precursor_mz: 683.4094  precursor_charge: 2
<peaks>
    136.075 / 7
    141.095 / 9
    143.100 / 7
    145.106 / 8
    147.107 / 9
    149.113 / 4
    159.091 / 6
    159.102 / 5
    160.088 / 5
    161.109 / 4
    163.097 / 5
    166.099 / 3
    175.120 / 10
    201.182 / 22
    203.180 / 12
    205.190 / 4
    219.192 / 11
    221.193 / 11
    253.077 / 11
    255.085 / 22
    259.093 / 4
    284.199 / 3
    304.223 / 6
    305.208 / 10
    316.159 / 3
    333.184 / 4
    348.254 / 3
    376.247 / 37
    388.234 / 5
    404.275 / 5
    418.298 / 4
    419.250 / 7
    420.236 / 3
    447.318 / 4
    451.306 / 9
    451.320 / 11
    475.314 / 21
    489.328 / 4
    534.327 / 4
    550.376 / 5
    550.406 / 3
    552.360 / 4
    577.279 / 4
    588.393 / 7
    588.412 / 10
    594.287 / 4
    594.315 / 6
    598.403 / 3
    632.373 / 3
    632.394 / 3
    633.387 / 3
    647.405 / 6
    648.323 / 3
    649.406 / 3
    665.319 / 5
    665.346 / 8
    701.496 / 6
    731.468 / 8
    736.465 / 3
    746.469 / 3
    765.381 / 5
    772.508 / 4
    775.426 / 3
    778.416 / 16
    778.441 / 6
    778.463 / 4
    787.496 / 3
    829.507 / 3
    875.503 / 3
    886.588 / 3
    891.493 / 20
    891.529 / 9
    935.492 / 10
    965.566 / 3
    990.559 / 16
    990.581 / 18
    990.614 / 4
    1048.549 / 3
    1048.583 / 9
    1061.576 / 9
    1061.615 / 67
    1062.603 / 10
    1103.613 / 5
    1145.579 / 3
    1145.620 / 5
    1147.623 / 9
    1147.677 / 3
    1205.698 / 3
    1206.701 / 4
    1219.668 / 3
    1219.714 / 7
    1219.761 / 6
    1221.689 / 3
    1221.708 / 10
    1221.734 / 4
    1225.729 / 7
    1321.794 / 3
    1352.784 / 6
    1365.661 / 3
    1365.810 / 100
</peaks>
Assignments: {"y1 +R": 175.120, "y3 +GT": 333.184, "y6 +GGF": 594.287, "y7 +A": 665.346, "y8 +L": 778.416, "y9 +I": 891.493, "y10 +V": 990.581, "b1 +[iTRAQ8plex]-A": 376.247, "b2 +V": 475.314, "b3 +I": 588.393, "b4 +L": 701.496, "b5 +A": 772.508, "y3-17": 316.159, "y6-17": 577.279, "a1": 348.254, "a2": 447.318, "parent": 1365.810, "whole tag": 305.208}
Candidate: [iTRAQ8plex]-AVILAGGFGTR, near certain, 99%
PTMs: an iTRAQ 8-plex tag on the N-terminus
Formula: C55[13C]7H104N17[15N]O16
Bonds covered: 7 of 10
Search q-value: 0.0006
From protein: NDP-sugar synthase (TEU_08870, A0A097QVD8)
Location: 3-13

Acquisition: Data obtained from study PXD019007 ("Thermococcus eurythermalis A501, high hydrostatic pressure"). Species: Thermococcus eurythermalis. Sample conditions: strain: A501; material: cells; medium: Thermococcales rich medium; genome: CP008887-CP008888. Proteins were proteolysed with trypsin. MS/MS acquired on TripleTOF 5600.